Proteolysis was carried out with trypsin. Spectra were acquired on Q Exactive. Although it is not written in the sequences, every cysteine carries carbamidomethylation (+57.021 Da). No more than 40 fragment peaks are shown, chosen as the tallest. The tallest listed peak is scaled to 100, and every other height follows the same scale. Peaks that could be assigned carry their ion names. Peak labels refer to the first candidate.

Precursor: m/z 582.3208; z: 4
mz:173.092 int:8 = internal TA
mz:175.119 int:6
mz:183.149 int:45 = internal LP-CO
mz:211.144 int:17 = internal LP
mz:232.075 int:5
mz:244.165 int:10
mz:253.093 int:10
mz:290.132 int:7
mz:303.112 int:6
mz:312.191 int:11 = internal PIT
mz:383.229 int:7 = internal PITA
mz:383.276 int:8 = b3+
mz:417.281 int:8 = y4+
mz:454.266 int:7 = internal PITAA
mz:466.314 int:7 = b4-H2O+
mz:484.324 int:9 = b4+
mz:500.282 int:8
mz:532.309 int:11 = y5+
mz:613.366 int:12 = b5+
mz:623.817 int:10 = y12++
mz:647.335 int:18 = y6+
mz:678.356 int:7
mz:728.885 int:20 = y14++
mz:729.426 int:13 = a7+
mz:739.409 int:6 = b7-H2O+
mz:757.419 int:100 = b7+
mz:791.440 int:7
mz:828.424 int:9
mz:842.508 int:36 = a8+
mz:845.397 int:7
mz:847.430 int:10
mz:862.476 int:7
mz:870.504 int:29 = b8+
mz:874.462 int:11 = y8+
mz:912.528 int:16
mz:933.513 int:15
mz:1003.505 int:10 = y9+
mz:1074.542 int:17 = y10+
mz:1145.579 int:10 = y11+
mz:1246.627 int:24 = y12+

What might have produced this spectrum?
1) RILTESGLPITAAENLDDAAKK | very high

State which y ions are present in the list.
y4, y5, y6, y8, y9, y10, y11, y12 and y14.

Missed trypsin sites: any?
2, C-terminal to R1 and K21.